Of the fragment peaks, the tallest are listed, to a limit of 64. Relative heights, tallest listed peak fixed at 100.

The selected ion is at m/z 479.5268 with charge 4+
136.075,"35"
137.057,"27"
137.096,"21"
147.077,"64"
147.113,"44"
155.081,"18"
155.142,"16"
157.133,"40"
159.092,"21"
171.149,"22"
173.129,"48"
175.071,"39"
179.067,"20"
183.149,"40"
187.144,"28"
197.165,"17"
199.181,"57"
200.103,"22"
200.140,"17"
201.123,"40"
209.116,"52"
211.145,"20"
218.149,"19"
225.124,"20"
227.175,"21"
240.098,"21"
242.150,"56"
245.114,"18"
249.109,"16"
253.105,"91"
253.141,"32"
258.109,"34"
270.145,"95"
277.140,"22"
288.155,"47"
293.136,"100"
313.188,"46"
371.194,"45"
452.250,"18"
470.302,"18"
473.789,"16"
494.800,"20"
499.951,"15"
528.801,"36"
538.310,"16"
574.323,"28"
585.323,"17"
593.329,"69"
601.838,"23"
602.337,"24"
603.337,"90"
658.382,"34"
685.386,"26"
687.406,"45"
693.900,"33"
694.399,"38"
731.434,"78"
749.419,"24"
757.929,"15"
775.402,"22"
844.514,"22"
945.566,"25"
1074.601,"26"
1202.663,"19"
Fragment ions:
147.077,a2
147.113,y1
159.092,imm. W
175.071,b2
270.145,b3-H2O
288.155,b3
313.188,int(LQA)
371.194,int(LQE)
528.801,y9-H2O²⁺
593.329,y10-NH3²⁺
601.838,y10²⁺
602.337,y10²⁺ M+1
603.337,y5
658.382,y11²⁺
685.386,b13²⁺
693.900,y12²⁺
694.399,y12²⁺ M+1
731.434,y6
749.419,y13-NH3²⁺
757.929,y13²⁺
844.514,y7
945.566,y8
1074.601,y9
1202.663,y10
Matches:
#1 SSLLQALQETIKGRGWK [99%]
Formula: C85H143N25O25; Intensity explained: 45%; Organism: Nitrospira moscoviensis; Residues whose order the peaks leave open: R14-W16

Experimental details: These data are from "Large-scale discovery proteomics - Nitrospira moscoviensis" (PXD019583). The specimen is from Nitrospira moscoviensis. Recorded for this sample: strain: M-1; genome: NZ_CP011801.1; material: cells; medium: NOB mineral salts medium with nitrite; setting: membrane bioreactor, steady state; extract: membrane protein fraction (DDM solubilised). The proteins had been digested by trypsin. Instrument for these spectra: Q Exactive.